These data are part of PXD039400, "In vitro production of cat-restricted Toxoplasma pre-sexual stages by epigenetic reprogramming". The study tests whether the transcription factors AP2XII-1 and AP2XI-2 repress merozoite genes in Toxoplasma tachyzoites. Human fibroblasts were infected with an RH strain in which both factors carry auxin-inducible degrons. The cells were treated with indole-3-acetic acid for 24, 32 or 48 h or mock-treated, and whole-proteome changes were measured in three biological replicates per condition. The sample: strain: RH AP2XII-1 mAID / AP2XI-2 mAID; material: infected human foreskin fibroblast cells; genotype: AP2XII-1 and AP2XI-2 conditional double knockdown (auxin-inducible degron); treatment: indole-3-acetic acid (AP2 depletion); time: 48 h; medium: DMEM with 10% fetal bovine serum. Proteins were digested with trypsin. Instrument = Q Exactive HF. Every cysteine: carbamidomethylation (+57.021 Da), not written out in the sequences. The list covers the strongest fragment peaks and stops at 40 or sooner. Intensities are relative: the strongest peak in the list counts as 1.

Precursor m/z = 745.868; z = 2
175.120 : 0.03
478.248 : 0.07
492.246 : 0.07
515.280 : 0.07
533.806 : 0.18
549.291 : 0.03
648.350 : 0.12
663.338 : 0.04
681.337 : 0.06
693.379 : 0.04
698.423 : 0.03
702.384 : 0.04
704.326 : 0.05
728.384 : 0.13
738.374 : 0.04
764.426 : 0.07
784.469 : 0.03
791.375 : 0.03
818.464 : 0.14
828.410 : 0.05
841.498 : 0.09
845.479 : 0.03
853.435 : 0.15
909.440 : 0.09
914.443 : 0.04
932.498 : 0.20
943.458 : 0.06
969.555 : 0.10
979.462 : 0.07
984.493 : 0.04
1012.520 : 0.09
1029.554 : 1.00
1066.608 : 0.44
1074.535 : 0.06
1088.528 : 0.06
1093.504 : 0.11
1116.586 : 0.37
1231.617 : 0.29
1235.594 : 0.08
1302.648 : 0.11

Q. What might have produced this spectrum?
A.
1) STADSPNGLCLVTR (confidence 99%)

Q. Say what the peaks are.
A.
m/z 175.12: y1
m/z 515.28: y9^2+
m/z 648.35: y5
m/z 818.46: y7
m/z 932.50: y8
m/z 1012.52: y9-17
m/z 1029.55: y9
m/z 1116.59: y10
m/z 1231.62: y11
m/z 1302.65: y12

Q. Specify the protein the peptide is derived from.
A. Peroxiredoxin 3 (BN1205_025170, A0A0F7V1V9, Toxoplasma gondii), residues 77 to 90.